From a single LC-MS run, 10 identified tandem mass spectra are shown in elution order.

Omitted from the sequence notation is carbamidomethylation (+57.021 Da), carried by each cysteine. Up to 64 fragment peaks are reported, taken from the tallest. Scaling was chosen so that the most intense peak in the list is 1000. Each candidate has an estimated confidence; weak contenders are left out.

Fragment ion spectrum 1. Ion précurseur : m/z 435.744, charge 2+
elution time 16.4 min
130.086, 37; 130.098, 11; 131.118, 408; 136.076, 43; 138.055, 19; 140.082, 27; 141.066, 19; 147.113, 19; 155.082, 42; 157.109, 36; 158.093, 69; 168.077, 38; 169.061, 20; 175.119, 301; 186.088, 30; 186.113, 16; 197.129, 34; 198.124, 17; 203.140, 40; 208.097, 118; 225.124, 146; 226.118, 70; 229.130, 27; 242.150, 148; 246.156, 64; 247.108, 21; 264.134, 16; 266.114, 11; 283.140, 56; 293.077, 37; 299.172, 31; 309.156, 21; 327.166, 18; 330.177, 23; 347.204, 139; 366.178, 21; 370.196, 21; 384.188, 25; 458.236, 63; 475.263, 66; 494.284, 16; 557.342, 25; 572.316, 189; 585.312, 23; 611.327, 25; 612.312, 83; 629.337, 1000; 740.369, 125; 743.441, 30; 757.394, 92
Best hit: AAVGAPSAAR - 85%; AAVGPASAAR - 5%
Interpreted peaks, taking the likeliest candidate:
- y1, 175.119
- y2, 246.156
- y6, 572.316
- y7, 629.337
- b3, 242.150
- b4, 299.172
- y1-H2O, 157.109
- y1-NH3, 158.093
- y2-NH3, 229.130
- y7-H2O, 611.327
- y7-NH3, 612.312
- GAP internal, 226.118
- APSA internal, 327.166

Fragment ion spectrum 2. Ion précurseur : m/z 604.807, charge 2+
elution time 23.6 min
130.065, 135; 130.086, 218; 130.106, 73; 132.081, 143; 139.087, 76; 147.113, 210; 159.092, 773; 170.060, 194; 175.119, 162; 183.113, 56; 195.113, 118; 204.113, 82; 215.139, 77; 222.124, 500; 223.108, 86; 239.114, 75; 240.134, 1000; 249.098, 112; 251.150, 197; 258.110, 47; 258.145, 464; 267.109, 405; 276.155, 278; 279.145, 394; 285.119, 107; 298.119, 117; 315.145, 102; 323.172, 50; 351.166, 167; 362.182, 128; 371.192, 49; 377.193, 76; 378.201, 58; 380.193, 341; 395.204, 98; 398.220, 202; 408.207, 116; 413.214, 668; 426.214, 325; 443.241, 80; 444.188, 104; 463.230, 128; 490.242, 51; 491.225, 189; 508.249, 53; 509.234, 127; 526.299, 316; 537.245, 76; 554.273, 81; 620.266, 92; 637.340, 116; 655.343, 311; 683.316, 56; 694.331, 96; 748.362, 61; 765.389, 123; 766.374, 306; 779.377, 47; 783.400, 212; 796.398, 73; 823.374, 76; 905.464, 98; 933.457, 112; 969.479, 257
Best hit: (pyro)-QKWQELHEK - 99%
Interpreted peaks:
- y1, 147.113
- y2, 276.155
- y3, 413.214
- y4, 526.299
- y5, 655.343
- y6, 783.400
- y7, 969.479
- b2, 240.134
- b3, 426.214
- b4, 554.273
- b5, 683.316
- b6, 796.398
- b7, 933.457
- y1-NH3, 130.086
- y2-H2O, 258.145
- y3-H2O, 395.204
- y6-H2O, 765.389
- y6-NH3, 766.374
- b2-H2O, 222.124
- b2-NH3, 223.108
- b3-H2O, 408.207
- b4-NH3, 537.245
- b6-NH3, 779.377
- a3, 398.220
- a7, 905.464
- HE-CO internal, 239.114
- HE-H2O internal, 249.098
- LH internal, 251.150
- QE internal, 258.110
- HE internal, 267.109
- WQ internal, 315.145
- ELH-H2O internal, 362.182
- QEL internal, 371.192
- ELH internal, 380.193
- KWQ internal, 443.241
- WQE internal, 444.188
- QELH internal, 508.249
- ELHE internal, 509.234
- Imm-W, 159.092

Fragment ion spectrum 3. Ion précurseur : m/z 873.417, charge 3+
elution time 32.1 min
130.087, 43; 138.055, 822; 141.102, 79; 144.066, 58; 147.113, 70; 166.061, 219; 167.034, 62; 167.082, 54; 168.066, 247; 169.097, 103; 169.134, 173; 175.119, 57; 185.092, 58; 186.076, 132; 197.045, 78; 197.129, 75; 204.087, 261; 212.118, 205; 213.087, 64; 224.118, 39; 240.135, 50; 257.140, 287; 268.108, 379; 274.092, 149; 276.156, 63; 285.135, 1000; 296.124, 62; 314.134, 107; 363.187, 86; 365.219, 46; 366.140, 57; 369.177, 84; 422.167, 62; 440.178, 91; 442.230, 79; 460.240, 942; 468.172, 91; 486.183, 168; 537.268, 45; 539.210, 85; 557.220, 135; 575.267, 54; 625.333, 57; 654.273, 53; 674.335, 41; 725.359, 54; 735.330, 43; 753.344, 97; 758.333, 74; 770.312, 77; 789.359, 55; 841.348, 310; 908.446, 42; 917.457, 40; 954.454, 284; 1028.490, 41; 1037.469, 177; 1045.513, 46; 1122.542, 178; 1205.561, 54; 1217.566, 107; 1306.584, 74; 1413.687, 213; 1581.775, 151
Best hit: FHPDTGDAPVPAPVGDQKDVDPSEK - 99%
Interpreted peaks:
- y1, 147.113
- y2, 276.156
- y3, 363.187
- y4, 460.240
- y5, 575.267
- y6, 674.335
- y7, 789.359
- y8, 917.457
- y9, 1045.513
- y11, 1217.566
- y13, 1413.687
- y15, 1581.775
- b2, 285.135
- b7, 770.312
- b8, 841.348
- b10, 1037.469
- b12, 1205.561
- y1-NH3, 130.087
- y4-H2O, 442.230
- y9-NH3, 1028.490
- a2, 257.140
- AP-CO internal, 141.102
- PS-H2O internal, 167.082
- AP internal, 169.097
- PV-CO internal, 169.134
- PS internal, 185.092
- PV internal, 197.129
- PD internal, 213.087
- PDT-H2O internal, 296.124
- PDT internal, 314.134
- APVP internal, 365.219
- PVGD internal, 369.177
- PDTGD internal, 486.183
- PAPVGD internal, 537.268
- PDTGDA internal, 557.220
- PVGDQK internal, 625.333

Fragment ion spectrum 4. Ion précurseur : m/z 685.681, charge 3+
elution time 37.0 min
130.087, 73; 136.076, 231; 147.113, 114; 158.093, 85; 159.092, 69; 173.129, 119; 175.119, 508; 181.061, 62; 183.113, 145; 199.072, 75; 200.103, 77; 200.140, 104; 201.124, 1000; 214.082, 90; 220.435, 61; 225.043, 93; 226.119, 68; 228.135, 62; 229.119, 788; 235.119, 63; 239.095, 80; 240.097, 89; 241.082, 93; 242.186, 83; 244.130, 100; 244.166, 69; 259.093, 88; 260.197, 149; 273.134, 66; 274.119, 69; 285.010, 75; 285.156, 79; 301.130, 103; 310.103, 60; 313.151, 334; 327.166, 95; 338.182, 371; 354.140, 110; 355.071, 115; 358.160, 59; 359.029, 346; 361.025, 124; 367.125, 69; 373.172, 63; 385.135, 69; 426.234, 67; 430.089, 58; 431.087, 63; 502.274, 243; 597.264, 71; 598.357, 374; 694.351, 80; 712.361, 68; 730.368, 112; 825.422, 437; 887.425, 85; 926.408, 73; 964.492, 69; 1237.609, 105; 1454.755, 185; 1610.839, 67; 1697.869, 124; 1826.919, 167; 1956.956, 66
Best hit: VEESGVSISWRPPEGQAAR - 90%
Interpreted peaks:
- y1, 175.119
- y5, 502.274
- y8, 825.422
- y13, 1454.755
- y15, 1610.839
- y16, 1697.869
- y17, 1826.919
- b2, 229.119
- b3, 358.160
- y1-NH3, 158.093
- y9-NH3, 964.492
- y11-NH3, 1237.609
- a2, 201.124
- QA internal, 200.103
- SGV-H2O internal, 226.119
- EE-H2O internal, 241.082
- SGV internal, 244.130
- EE internal, 259.093
- SW internal, 274.119
- ESGV internal, 373.172
- Imm-W, 159.092

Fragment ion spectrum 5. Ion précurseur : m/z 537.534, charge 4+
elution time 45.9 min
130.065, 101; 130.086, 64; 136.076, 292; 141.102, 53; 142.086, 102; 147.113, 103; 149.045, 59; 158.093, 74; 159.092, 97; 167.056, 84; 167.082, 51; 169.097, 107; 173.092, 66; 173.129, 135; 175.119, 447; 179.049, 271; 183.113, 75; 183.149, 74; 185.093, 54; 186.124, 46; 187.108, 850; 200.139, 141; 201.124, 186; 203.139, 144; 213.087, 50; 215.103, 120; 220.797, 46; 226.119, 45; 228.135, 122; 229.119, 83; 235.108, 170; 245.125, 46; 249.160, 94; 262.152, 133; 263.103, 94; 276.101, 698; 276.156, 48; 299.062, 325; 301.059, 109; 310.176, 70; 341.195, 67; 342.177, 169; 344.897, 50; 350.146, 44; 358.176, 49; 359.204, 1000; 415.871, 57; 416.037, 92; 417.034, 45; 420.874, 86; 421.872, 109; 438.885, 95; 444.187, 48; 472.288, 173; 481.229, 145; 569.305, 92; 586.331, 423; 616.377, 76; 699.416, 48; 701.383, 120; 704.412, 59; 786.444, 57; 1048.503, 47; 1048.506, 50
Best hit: DVPDHKDLNLDVSINLPSR - 90%
Interpreted peaks:
- y1, 175.119
- y2, 262.152
- y3, 359.204
- y4, 472.288
- y5, 586.331
- y6, 699.416
- y7, 786.444
- b2, 215.103
- y1-NH3, 158.093
- y2-NH3, 245.125
- y3-H2O, 341.195
- y3-NH3, 342.177
- y4-NH3++, 228.135
- y5-NH3, 569.305
- a2, 187.108
- PS-H2O internal, 167.082
- SI-CO internal, 173.129
- SI-H2O internal, 183.113
- PS internal, 185.093
- SI internal, 201.124
- PD internal, 213.087
- DL internal, 229.119
- PDH internal, 350.146

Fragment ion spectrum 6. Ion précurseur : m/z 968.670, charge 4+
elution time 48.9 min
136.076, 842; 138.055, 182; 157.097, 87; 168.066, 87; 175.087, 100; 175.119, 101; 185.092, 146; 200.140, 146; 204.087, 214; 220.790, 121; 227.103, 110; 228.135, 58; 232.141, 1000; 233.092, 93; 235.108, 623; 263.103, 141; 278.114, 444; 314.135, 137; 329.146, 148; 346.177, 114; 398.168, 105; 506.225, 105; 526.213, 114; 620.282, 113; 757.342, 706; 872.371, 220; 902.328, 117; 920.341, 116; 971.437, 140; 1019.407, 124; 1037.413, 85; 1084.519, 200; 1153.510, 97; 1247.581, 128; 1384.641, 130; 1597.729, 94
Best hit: DFPSGSSCSSSTVYNIDASPESPDHYLVDHCIDGR - 90%
Interpreted peaks:
- y1, 175.119
- y2, 232.141
- y5, 620.282
- y6, 757.342
- y7, 872.371
- y8, 971.437
- y9, 1084.519
- y10, 1247.581
- y11, 1384.641
- b2, 263.103
- a2, 235.108
- PS-CO internal, 157.097
- PS internal, 185.092
- NI-CO internal, 200.140
- PE internal, 227.103
- NI internal, 228.135
- YN internal, 278.114
- SPE internal, 314.135
- PSGS internal, 329.146
- YNID internal, 506.225
- PESPD internal, 526.213
- Imm-Y, 136.076

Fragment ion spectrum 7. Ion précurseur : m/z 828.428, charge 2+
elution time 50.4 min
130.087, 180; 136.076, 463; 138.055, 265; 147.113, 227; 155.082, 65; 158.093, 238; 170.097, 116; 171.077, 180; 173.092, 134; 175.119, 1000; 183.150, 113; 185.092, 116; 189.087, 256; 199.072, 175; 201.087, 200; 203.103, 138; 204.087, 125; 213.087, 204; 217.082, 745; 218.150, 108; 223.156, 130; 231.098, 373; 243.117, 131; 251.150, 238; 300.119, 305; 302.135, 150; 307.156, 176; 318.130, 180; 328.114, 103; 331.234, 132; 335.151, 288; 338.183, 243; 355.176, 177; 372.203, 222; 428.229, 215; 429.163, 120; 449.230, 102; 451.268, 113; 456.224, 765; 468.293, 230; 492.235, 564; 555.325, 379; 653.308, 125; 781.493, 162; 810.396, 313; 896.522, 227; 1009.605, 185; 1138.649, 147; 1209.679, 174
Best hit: TDTEAELDLISHLAK - 99%
Interpreted peaks:
- y1, 147.113
- y2, 218.150
- y3, 331.234
- y4, 468.293
- y5, 555.325
- y7, 781.493
- y8, 896.522
- y9, 1009.605
- y10, 1138.649
- y11, 1209.679
- b2, 217.082
- b3, 318.130
- y1-NH3, 130.087
- y4-NH3, 451.268
- b2-H2O, 199.072
- b3-H2O, 300.119
- b4-H2O, 429.163
- a2, 189.087
- TEA internal, 302.135
- ISH internal, 338.183

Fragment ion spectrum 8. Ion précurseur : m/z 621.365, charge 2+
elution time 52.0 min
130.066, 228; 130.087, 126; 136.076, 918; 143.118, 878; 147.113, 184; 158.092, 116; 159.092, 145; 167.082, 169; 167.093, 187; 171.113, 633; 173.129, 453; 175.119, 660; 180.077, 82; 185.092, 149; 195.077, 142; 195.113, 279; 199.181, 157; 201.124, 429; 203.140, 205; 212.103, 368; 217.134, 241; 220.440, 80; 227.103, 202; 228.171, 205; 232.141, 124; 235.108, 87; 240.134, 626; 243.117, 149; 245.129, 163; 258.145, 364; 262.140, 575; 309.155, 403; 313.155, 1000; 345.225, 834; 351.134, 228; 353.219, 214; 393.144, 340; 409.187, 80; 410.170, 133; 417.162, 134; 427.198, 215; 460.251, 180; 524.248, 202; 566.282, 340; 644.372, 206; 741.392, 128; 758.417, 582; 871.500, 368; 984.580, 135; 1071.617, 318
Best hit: AVSLINAIDIGR - 99%
Interpreted peaks:
- y1, 175.119
- y2, 232.141
- y3, 345.225
- y4, 460.251
- y6, 644.372
- y7, 758.417
- y8, 871.500
- y9, 984.580
- y10, 1071.617
- b2, 171.113
- b3, 258.145
- y1-NH3, 158.092
- y7-NH3, 741.392
- b3-H2O, 240.134
- b4-H2O, 353.219
- a2, 143.118
- SL-CO internal, 173.129
- SL internal, 201.124

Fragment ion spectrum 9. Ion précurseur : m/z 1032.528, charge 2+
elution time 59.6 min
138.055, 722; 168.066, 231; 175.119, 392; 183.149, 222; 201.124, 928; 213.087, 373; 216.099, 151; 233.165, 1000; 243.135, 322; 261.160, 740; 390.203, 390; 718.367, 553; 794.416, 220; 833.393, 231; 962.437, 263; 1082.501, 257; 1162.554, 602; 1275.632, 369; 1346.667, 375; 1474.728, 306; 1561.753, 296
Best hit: FLELSGAALSLEDCAQIAR - 99%
Interpreted peaks:
- y1, 175.119
- y7, 833.393
- y8, 962.437
- y10, 1162.554
- y11, 1275.632
- y14, 1474.728
- y15, 1561.753
- b2, 261.160
- b3, 390.203
- b7, 718.367
- b13, 1346.667
- a2, 233.165
- LS internal, 201.124
- SGA internal, 216.099
- LE internal, 243.135

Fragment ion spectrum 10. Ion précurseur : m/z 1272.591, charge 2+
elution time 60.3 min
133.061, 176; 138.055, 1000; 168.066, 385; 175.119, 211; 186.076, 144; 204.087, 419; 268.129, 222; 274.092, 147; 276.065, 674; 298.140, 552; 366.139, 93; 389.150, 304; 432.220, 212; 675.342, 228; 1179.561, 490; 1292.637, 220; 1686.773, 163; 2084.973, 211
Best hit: DCLAPSTLCSFISSSSGVSGVGAER - 90%
Interpreted peaks:
- y1, 175.119
- y4, 432.220
- y7, 675.342
- y13, 1179.561
- y14, 1292.637
- y17, 1686.773
- b2, 276.065
- b3, 389.150

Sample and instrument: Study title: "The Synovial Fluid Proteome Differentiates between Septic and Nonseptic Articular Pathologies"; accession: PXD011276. Origin (species): Equus caballus. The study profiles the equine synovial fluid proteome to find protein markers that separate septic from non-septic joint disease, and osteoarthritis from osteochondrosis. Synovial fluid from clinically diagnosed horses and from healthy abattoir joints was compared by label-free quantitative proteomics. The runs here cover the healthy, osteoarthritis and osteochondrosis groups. The sample: material: synovial fluid; health: healthy; collection: post mortem, abattoir; extract: ProteoMiner low-abundance protein enrichment, on-bead tryptic digest. The enzyme used for digestion was trypsin. MS/MS acquired on Q Exactive.